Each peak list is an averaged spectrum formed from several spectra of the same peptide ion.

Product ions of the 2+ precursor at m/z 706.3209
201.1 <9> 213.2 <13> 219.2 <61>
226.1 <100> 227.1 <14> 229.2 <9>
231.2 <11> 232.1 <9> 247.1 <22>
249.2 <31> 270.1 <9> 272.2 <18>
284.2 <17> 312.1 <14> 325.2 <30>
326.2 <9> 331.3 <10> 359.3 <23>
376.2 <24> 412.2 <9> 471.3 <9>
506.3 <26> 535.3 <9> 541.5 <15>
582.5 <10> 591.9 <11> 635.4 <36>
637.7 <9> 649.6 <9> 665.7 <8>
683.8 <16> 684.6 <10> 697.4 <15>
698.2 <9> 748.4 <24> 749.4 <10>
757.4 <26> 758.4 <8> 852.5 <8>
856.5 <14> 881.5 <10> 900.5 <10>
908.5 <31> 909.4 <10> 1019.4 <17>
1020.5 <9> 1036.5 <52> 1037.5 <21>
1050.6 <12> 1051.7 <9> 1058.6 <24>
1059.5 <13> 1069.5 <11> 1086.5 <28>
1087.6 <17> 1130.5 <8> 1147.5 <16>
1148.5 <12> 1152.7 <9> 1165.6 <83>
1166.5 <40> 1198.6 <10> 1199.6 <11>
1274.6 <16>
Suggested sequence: M[+15.9949]VEQC[+57.0215]LEFSPR
How sure: high
Other candidates: none
Molecular formula: C59H94N16O20S2; Explained intensity: 44%; From protein: 1-deoxy-D-xylulose 5-phosphate reductoisomerase (dxr, P45568); Protein positions: 42-52; Organism: Escherichia coli; Order taken from the database: M1-V2, P10-R11
Interpreted peaks:
| m/z | ion |
|---|---|
| 219.2 | a(2) |
| 229.2 | b(2)-18 |
| 247.1 | b(2) |
| 272.2 | y(2) |
| 359.3 | y(3) |
| 376.2 | b(3) |
| 506.3 | y(4) |
| 635.4 | y(5) |
| 697.4 | parent-18^2 |
| 748.4 | y(6) |
| 749.4 | y(6) M+1 |
| 908.5 | y(7) |
| 909.4 | y(7) M+1 |
| 1036.5 | y(8) |
| 1037.5 | y(8) M+1 |
| 1147.5 | y(9)-18 |
| 1148.5 | y(9)-18 M+1 |
| 1165.6 | y(9) |
| 1166.5 | y(9) M+1 |

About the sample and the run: The biological material was derived from Escherichia coli. The fragments were produced by HCD. Expect fragment mass errors of up to 0.5 m/z.